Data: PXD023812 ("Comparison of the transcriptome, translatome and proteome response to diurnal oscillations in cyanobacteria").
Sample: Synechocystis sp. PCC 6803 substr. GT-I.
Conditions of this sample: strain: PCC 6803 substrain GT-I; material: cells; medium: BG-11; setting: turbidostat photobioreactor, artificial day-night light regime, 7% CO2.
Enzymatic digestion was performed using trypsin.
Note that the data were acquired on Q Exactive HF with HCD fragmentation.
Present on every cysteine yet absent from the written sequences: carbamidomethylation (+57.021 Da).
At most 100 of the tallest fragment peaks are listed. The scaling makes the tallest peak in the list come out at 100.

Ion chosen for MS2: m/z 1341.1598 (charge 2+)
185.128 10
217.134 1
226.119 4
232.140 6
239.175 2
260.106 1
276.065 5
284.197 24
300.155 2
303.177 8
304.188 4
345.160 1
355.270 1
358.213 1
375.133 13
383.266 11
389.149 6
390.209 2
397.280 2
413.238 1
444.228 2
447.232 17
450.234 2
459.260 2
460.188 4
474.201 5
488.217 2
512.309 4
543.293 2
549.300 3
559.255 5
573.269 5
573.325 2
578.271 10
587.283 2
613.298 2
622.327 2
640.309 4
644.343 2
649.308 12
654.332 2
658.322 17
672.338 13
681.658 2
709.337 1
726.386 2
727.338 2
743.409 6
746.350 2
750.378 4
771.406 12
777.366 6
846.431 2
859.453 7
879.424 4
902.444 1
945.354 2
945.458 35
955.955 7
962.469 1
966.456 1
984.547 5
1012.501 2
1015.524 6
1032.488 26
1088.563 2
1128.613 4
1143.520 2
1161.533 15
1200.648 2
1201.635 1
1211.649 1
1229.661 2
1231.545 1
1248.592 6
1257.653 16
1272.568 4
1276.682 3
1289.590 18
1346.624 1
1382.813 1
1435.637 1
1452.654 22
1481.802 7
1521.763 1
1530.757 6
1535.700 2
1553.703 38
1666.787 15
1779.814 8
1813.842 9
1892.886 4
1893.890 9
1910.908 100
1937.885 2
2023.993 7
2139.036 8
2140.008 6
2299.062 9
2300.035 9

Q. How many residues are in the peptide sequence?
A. Residue count: 25.

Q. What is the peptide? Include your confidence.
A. {"ALVVCDLPFLTYQESPAQAMGSAGR": 0.99}

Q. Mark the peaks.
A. 1910.908 y18 | 1553.703 y15 | 945.458 y10 | 1032.488 y11 | 284.197 b3 | 1452.654 y14 | 1289.590 y13 | 658.322 b6 | 447.232 y5 | 1161.533 y12 | 1666.787 y16 | 375.133 VCD internal | 771.406 b7 | 649.308 y7 | 383.266 b4 | 185.128 b2 | 578.271 y6 | 1893.890 y18-NH3 | 2299.062 y21 | 1813.842 y17 | 303.177 y3 | 2139.036 y20 | 2023.993 y19 | 955.955 y18++ | 232.140 y2 | 743.409 a7 | 777.366 y8 | 1015.524 b9 | 389.149 CDL internal | 474.201 VVCD internal | 276.065 CD internal | 750.378 PFLTYQ internal | 1128.613 b10 | 1272.568 y13-NH3 | 640.309 b6-H2O | 1892.886 y18-H2O | 459.260 PFLT internal | 488.217 VCDL internal | 1535.700 y15-H2O | 390.209 y4 | 1143.520 y12-H2O | 1012.501 y19++ | 1229.661 b11 | 543.293 b5 | 622.327 PFLTY internal | 1211.649 b11-H2O | 355.270 a4 | 260.106 VC internal | 358.213 LPF internal | 1435.637 y14-NH3

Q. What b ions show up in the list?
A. b2, b3, b4, b5, b6, b7, b9, b10 and b11.

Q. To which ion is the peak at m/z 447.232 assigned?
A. The ion y5 accounts for m/z 447.232: the last 5 residues (GSAGR), charge 1+.

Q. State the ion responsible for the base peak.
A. Assignment for m/z 1910.908: y18, i.e. the last 18 residues (PFLTYQESPAQAMGSAGR), charge 1+.